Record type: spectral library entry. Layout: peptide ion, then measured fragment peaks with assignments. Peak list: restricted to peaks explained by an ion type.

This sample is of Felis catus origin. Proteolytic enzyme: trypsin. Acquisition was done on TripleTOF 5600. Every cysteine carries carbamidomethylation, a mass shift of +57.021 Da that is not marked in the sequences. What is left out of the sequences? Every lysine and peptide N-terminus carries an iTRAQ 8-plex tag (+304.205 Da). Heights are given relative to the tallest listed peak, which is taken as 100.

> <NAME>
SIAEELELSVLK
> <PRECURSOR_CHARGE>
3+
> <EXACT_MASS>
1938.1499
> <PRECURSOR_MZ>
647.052
mz[102.055]=18 <imm E>
mz[305.213]=22 <cleaved tag>
mz[392.244]=36 <b_1>
mz[451.315]=100 <y_1>
mz[477.338]=15 <a_2>
mz[487.313]=14 <b_2-H2O>
mz[505.336]=22 <b_2>
mz[564.398]=58 <y_2>
mz[576.372]=33 <b_3>
mz[663.479]=13 <y_3>
mz[705.395]=58 <b_4>
mz[750.503]=14 <y_4>
mz[834.447]=11 <b_5>
mz[947.537]=23 <b_6>
mz[1076.597]=17 <b_7>
Confidence: 0.99

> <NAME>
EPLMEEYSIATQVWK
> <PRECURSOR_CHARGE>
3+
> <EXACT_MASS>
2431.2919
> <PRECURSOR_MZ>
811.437
mz[136.076]=39 <imm Y>
mz[159.092]=8 <imm W>
mz[183.149]=5 <int. PL-CO>
mz[201.124]=8 <int. SI>
mz[211.145]=6 <int. PL>
mz[212.104]=5 <int. TQ-H2O>
mz[230.114]=10 <int. TQ>
mz[259.094]=9 <int. EE>
mz[261.089]=7 <int. ME>
mz[305.212]=11 <cleaved tag>
mz[406.257]=6 <a_1>
mz[434.251]=100 <b_1>
mz[451.311]=49 <y_1>
mz[471.228]=9 <int. PLME>
mz[600.272]=7 <int. PLMEE>
mz[637.410]=11 <y_2>
mz[644.381]=37 <b_3>
mz[736.477]=7 <y_3>
mz[775.432]=21 <b_4>
mz[904.477]=17 <b_5>
mz[965.588]=4 <y_5>
mz[1033.514]=17 <b_6>
mz[1036.628]=4 <y_6>
mz[1265.597]=21 <b_8-H2O>
mz[1283.605]=7 <b_8>
Confidence: 0.99